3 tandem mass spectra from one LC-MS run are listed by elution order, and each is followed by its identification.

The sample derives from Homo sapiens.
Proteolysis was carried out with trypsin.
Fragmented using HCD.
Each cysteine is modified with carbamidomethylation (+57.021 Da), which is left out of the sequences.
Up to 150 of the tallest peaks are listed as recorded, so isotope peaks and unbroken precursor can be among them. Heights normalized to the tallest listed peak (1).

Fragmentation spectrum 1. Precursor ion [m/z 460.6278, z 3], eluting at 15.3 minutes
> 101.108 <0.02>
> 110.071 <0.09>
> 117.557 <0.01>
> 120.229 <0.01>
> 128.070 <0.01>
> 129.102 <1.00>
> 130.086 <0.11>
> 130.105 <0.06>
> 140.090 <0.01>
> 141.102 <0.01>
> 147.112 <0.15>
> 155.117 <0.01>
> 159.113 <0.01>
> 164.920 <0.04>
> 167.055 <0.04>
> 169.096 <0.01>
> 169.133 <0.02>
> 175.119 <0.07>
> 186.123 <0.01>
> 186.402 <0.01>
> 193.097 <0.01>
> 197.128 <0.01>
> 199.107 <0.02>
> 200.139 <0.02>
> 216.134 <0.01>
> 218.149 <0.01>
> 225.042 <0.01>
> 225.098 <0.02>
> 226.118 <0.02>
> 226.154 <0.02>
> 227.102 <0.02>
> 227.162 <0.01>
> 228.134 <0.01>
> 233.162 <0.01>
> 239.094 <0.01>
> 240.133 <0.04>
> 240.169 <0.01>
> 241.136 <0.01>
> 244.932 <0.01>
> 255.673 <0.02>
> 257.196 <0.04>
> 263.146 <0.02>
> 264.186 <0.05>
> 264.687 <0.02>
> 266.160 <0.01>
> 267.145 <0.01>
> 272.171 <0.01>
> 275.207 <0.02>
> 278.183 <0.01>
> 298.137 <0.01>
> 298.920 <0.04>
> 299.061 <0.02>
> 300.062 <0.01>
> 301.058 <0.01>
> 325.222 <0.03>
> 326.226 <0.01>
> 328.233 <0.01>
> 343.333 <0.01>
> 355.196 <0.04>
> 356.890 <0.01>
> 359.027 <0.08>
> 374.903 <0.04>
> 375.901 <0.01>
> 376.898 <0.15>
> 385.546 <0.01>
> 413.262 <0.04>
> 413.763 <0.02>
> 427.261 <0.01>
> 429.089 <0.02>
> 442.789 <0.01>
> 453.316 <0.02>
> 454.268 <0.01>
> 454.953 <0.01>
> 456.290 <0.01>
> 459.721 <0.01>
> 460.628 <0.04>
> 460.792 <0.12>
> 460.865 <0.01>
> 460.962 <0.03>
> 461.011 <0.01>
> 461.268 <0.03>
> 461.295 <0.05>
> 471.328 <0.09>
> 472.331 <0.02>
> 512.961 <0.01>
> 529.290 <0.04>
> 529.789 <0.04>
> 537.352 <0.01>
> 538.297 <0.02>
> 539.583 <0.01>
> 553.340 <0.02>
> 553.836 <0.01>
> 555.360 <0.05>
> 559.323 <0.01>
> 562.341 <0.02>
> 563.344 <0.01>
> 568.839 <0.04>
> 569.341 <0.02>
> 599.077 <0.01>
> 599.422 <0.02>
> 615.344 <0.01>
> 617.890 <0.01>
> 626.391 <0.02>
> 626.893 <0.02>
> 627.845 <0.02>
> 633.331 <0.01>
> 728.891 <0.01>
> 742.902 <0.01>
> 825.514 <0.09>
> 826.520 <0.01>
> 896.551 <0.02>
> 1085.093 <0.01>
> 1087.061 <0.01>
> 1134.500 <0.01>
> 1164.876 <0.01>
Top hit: KKQVAPEKPVKK [very strong, 99%]
Taxon: Homo sapiens; Observed mass: 1378.862 Da
Marked peaks:
| m/z | ion |
|---|---|
| 101.108 | a1 |
| 129.102 | b2++ |
| 130.086 | y1-NH3 |
| 141.102 | int. AP-CO |
| 147.112 | y1 |
| 169.096 | int. AP |
| 169.133 | int. PV-CO |
| 197.128 | int. PV |
| 199.107 | int. PE-CO |
| 200.139 | int. QV-CO |
| 226.154 | int. KP |
| 227.102 | int. PE |
| 228.134 | int. QV |
| 240.169 | b2-NH3 |
| 257.196 | b2 |
| 275.207 | y2 |
| 278.183 | b5++ |
| 298.137 | int. APE |
| 325.222 | int. KPV |
| 326.226 | int. KPV M+1 |
| 355.196 | int. PEK |
| 413.262 | y7++ |
| 413.763 | y7++ M+1 |
| 453.316 | y4-H2O |
| 454.953 | precursor-NH3+++ |
| 460.628 | precursor+++ |
| 460.962 | precursor+++ M+1 |
| 461.295 | precursor+++ M+2 |
| 471.328 | y4 |
| 472.331 | y4 M+1 |
| 537.352 | b5-H2O |
| 553.340 | b10++ |
| 555.360 | b5 |
| 562.341 | y10++ |
| 599.422 | y5 |
| 626.391 | y11++ |
| 626.893 | y11++ M+1 |
| 825.514 | y7 |
| 826.520 | y7 M+1 |
| 896.551 | y8 |

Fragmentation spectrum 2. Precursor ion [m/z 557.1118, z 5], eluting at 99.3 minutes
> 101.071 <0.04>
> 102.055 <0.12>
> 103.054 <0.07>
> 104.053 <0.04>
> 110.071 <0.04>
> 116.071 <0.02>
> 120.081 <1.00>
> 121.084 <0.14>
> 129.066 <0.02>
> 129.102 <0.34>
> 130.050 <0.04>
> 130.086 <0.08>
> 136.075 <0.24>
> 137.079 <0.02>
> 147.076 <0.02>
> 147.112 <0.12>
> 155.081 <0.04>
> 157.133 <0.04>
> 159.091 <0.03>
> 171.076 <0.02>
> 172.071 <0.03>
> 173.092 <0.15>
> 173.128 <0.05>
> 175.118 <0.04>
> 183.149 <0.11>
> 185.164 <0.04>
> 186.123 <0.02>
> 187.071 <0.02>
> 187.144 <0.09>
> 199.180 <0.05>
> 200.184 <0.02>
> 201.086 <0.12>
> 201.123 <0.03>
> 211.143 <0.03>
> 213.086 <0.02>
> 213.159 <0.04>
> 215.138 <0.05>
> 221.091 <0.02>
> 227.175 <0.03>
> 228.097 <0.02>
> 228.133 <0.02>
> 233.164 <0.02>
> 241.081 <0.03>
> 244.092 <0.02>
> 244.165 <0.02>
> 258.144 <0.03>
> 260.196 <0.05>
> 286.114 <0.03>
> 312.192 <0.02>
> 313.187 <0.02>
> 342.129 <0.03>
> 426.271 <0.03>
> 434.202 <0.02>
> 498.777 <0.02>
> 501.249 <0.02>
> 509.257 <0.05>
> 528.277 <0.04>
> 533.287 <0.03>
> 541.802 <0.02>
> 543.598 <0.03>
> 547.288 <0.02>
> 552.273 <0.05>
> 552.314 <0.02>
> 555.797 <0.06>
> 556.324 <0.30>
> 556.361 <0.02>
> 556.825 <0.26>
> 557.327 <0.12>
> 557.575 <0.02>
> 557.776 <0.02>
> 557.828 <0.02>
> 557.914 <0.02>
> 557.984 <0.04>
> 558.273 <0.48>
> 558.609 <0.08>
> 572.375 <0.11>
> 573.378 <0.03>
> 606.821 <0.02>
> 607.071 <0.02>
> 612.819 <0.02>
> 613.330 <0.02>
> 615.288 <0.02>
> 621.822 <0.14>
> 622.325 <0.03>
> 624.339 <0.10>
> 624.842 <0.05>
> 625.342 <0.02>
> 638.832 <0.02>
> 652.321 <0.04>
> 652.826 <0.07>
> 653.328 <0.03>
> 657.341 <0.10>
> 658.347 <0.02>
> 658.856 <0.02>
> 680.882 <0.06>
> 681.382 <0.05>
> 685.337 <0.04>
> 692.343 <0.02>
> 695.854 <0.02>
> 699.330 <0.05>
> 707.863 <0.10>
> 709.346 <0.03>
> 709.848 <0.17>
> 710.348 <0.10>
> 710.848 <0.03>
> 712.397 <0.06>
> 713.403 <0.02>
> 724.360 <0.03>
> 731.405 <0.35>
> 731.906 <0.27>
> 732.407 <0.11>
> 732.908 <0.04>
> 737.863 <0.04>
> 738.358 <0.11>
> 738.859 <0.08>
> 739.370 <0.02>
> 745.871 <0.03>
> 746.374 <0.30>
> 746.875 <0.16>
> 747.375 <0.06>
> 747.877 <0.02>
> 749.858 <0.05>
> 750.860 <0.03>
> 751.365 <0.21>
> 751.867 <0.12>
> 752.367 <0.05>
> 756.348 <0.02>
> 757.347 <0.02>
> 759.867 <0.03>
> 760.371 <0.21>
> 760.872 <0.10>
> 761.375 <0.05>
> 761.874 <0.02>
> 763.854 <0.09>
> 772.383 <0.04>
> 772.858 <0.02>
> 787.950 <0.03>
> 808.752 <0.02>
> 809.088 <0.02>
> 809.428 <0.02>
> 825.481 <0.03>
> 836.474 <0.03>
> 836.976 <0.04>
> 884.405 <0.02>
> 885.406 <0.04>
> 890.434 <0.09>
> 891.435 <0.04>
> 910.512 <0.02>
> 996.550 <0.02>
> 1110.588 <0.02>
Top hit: AENGKLVINGNPITIFQERDPSKIK [very strong, 99%]
Taxon: Homo sapiens; Observed mass: 2780.523 Da
Marked peaks:
| m/z | ion |
|---|---|
| 101.071 | immonium Q |
| 102.055 | immonium E |
| 120.081 | immonium F |
| 121.084 | immonium F M+1 |
| 129.102 | y1-H2O |
| 130.086 | y1-NH3 |
| 147.112 | y1 |
| 173.092 | a2 |
| 201.086 | b2 |
| 260.196 | y2 |
| 286.114 | int. NGN |
| 312.192 | int. PIT |
| 313.187 | int. PSK |
| 426.271 | int. PSKI |
| 498.777 | b10++ |
| 541.802 | y9-H2O++ |
| 547.288 | b11-NH3++ |
| 572.375 | y5 |
| 573.378 | y5 M+1 |
| 613.330 | b6 |
| 624.339 | y10++ |
| 624.842 | y10++ M+1 |
| 625.342 | y10++ M+2 |
| 680.882 | y11++ |
| 681.382 | y11++ M+1 |
| 712.397 | b7 |
| 713.403 | b7 M+1 |
| 731.405 | y12++ |
| 731.906 | y12++ M+1 |
| 732.407 | y12++ M+2 |
| 732.908 | y12++ M+3 |
| 787.950 | y13++ |
| 825.481 | b8 |
| 836.474 | y14++ |
| 836.976 | y14++ M+1 |
| 996.550 | b10 |
| 1110.588 | b11 |

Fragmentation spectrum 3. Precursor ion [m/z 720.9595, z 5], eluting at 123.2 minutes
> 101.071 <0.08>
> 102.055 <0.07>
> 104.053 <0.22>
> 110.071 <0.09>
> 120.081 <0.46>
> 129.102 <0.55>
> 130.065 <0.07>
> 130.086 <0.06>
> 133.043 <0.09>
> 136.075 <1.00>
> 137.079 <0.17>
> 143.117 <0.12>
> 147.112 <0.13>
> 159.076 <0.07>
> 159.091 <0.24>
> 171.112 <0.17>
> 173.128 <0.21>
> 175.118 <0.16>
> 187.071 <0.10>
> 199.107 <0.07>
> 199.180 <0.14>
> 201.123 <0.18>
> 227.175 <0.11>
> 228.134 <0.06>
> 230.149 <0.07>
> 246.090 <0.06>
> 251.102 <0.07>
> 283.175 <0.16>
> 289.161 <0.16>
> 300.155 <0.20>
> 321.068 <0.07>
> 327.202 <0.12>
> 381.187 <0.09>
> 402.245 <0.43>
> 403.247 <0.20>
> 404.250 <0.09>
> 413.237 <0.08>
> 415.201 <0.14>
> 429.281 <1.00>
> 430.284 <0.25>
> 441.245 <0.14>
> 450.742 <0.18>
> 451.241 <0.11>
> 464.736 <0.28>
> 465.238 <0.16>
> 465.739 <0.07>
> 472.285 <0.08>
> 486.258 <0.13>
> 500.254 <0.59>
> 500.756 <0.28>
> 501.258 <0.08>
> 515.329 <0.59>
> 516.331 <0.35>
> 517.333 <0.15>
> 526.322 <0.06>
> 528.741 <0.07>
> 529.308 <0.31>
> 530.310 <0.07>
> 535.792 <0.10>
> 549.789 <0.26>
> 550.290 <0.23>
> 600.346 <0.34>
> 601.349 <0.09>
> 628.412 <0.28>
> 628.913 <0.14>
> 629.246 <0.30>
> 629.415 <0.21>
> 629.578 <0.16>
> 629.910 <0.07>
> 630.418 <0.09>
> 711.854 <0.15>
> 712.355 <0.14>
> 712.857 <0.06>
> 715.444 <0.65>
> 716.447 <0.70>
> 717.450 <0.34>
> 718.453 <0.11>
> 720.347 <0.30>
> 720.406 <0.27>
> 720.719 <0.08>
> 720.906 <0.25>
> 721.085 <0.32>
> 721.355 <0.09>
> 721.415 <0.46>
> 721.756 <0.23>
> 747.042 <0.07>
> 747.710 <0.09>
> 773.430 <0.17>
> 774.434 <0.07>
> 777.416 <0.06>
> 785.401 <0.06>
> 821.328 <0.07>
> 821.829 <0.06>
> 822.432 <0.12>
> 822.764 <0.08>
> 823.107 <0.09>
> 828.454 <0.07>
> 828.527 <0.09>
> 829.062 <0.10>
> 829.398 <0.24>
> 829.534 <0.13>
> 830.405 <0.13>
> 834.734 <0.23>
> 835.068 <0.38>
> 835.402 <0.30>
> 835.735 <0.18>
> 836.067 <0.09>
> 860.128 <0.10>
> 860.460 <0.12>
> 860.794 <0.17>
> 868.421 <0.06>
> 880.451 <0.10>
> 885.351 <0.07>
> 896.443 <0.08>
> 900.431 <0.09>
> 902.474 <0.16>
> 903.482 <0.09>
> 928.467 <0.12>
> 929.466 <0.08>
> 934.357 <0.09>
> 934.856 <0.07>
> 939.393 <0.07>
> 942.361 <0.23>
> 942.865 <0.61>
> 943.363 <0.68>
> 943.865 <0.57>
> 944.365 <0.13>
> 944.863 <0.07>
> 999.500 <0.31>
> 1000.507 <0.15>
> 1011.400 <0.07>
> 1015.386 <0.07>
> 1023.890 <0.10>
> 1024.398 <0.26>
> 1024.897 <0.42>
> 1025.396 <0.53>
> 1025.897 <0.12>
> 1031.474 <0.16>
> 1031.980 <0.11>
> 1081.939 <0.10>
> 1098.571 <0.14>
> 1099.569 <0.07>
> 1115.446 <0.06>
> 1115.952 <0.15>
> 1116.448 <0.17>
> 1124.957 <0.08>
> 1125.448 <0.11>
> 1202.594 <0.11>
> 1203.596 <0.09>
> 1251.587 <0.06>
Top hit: KDHPFGFVAVPTKNPDGTMNLMNWECAIPGKK as its M+1 isotope [strong, 90%]
Taxon: Homo sapiens; Observed mass: 3599.761 Da (M+1 peak)
Marked peaks:
| m/z | ion |
|---|---|
| 102.055 | immonium E |
| 104.053 | immonium M |
| 110.071 | immonium H |
| 120.081 | immonium F |
| 129.102 | y1-H2O |
| 130.086 | y1-NH3 |
| 133.043 | immonium C(cam) |
| 147.112 | y1 |
| 159.091 | immonium W |
| 283.175 | int. PGK |
| 327.202 | int. PTK |
| 381.187 | b3 |
| 415.201 | b7++ |
| 429.281 | y4 |
| 430.284 | y4 M+1 |
| 441.245 | int. PTKN |
| 464.736 | b8++ |
| 465.238 | b8++ M+1 |
| 465.739 | b8++ M+2 |
| 500.254 | b9++ |
| 500.756 | b9++ M+1 |
| 501.258 | b9++ M+2 |
| 549.789 | b10++ |
| 550.290 | b10++ M+1 |
| 773.430 | y7 |
| 774.434 | y7 M+1 |
| 829.398 | b7 |
| 830.405 | b7 M+1 |
| 834.734 | y22+++ |
| 835.068 | y22+++ M+1 |
| 835.402 | y22+++ M+2 |
| 835.735 | y22+++ M+3 |
| 902.474 | y8 |
| 903.482 | y8 M+1 |
| 928.467 | b8 |
| 929.466 | b8 M+1 |
| 999.500 | b9 |
| 1000.507 | b9 M+1 |
| 1031.474 | y18++ |
| 1031.980 | y18++ M+1 |
| 1098.571 | b10 |
| 1099.569 | b10 M+1 |
| 1202.594 | y10 |
| 1203.596 | y10 M+1 |
| 1251.587 | y22++ |